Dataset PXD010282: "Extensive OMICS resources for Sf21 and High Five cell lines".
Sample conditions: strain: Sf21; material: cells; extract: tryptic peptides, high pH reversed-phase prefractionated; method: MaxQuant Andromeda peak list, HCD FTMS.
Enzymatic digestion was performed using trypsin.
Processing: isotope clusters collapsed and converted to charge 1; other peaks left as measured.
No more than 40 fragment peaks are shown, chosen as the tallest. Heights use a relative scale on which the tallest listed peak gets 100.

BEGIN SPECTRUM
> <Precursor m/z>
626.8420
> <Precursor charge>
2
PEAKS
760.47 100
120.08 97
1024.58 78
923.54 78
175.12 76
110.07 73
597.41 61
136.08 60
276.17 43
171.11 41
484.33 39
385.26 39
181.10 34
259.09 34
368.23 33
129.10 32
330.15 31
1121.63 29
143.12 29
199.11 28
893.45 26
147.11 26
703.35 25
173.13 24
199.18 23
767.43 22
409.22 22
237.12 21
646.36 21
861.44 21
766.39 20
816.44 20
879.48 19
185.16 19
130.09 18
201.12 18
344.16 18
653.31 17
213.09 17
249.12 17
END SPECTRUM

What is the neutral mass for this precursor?
1251.669 Da, which is the difference m/z − 1.00728 multiplied by 2.

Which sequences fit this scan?
MPTYYIVPLR [99%]

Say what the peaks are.
136.08 is imm Y, 171.11 is int. PT-CO, 175.12 is y1+, 181.10 is int. PT-H2O, 199.11 is int. PT, 330.15 is b3+, 368.23 is y3-NH3+, 385.26 is y3+, 484.33 is y4+, 597.41 is y5+, 760.47 is y6+, 923.54 is y7+, 1024.58 is y8+, 1121.63 is y9+

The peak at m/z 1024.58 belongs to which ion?
The peak at m/z 1024.58 is the ion y8+, which here means the last 8 residues (TYYIVPLR), charge 1+.

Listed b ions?
b3.

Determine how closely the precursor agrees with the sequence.
The error is +0.7 ppm, given a calculated m/z of 626.8416.

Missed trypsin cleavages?
No missed sites.